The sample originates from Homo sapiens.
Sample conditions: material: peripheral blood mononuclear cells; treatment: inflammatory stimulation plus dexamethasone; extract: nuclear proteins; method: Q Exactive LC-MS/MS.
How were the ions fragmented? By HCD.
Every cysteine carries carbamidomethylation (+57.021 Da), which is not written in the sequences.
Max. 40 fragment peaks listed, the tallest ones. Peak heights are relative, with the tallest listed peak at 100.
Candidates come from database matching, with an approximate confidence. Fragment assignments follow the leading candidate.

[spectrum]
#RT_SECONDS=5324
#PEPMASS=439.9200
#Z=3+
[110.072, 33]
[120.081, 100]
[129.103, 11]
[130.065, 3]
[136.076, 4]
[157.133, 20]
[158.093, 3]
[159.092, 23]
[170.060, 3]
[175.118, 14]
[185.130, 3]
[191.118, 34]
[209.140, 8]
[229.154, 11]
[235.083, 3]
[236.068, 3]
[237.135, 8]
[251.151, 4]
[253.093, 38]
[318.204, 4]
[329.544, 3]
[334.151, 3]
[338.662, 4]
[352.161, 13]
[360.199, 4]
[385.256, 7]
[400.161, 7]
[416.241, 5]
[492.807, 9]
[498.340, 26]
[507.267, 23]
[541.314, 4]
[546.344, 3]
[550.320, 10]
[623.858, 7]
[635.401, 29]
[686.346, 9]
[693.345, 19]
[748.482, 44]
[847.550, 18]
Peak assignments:
229.154: y2+ +PL
385.256: y3+ +R
498.340: y4+ +L
635.401: y5+ +H
318.204: y5++
748.482: y6+ +L
847.550: y7+ +V
492.807: y8++ +H
550.320: y9++ +D
623.858: y10++ +F
416.241: y10+++
541.314: y9-H2O++
191.118: a2+
209.140: internal HV-CO
237.135: internal HV
251.151: internal LH
253.093: internal DH
352.161: internal DHV
400.161: internal FDH
110.072: imm. H
120.081: imm. F
Candidate peptides:
  AFDHVLHLRPL [confident, 99%]
Mods: none; Theoretical neutral mass: 1316.7353 Da; Mass error: +2.1 ppm; Taxon: Homo sapiens; Observed mass: 1316.738 Da; Order taken from the database: P10-L11